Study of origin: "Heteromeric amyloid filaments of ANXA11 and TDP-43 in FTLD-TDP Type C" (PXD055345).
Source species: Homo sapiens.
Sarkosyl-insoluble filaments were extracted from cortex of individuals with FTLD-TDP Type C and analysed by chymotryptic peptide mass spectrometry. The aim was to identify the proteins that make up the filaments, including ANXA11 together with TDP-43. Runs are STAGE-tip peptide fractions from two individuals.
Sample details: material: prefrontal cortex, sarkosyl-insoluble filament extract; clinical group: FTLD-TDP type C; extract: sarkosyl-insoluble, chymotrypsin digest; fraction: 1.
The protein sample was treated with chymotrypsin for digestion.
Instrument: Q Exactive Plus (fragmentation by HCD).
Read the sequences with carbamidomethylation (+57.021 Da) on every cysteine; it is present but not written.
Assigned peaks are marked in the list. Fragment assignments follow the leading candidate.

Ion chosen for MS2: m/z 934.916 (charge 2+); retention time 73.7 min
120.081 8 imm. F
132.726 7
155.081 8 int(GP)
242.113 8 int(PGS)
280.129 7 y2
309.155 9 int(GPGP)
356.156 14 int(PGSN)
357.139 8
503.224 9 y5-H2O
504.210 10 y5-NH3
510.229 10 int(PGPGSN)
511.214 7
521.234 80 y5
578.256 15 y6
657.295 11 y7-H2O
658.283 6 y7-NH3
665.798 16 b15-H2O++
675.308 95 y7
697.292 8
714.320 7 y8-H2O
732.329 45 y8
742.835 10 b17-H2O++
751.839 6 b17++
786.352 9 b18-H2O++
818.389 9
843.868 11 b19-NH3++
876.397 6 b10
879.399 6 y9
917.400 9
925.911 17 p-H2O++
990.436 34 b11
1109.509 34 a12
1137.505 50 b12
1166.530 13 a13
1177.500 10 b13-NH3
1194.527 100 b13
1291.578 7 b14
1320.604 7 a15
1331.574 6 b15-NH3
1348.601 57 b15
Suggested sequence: GFGDSR[Dimethyl]GGGGNFGPGPGSNF
Match probability: 0.35
Observed mass: 1867.817 Da